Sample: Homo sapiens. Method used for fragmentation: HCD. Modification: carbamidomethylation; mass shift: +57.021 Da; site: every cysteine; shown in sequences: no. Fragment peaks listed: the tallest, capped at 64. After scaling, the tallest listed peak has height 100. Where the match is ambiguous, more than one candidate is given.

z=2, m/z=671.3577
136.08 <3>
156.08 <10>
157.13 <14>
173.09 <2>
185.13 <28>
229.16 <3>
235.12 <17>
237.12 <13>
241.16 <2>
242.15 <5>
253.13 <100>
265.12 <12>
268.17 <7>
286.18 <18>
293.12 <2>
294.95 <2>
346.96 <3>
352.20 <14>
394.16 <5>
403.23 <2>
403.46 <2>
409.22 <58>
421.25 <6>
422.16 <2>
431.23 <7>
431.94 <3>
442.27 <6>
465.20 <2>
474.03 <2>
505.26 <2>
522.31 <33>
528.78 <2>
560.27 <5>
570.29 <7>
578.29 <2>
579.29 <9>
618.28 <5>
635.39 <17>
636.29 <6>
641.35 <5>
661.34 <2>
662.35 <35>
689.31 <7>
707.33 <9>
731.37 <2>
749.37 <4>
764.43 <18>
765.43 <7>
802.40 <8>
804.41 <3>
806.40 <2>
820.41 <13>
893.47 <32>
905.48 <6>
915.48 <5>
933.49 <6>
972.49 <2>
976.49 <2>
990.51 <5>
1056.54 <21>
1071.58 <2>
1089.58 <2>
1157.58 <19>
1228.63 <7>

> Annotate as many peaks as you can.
[(136.08, "immonium Y"), (156.08, "y1+"), (157.13, "a2+"), (173.09, "internal AT"), (185.13, "b2+"), (235.12, "y2-H2O+"), (237.12, "internal TY-CO"), (253.13, "y2+"), (265.12, "internal TY"), (268.17, "b3-H2O+"), (286.18, "b3+"), (293.12, "internal YE"), (352.20, "y3+"), (394.16, "internal TYE"), (409.22, "y4+"), (422.16, "internal YEE"), (431.23, "b4-H2O+"), (465.20, "internal ATYE"), (522.31, "y5+"), (528.78, "y9++"), (560.27, "b5-H2O+"), (570.29, "y10-H2O++"), (578.29, "b5+"), (579.29, "y10++"), (635.39, "y6+"), (662.35, "p-H2O++"), (689.31, "b6-H2O+"), (707.33, "b6+"), (764.43, "y7+"), (802.40, "b7-H2O+"), (820.41, "b7+"), (893.47, "y8+"), (915.48, "b8-H2O+"), (933.49, "b8+"), (990.51, "b9+"), (1056.54, "y9+"), (1071.58, "b10-H2O+"), (1089.58, "b10+"), (1157.58, "y10+"), (1228.63, "y11+")]

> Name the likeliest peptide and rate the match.
LATYEEILGVPH
Confidence: 0.99

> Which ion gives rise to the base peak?
Peak at m/z 253.13, assigned y2+: the last 2 residues (PH), charge 1+.

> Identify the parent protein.
NBAS subunit of NRZ tethering complex (NBAS, A2RRP1), residues 695 to 706.

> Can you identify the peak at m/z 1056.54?
The ion at m/z 1056.54 is y9+, corresponding to the last 9 residues (YEEILGVPH), charge 1+.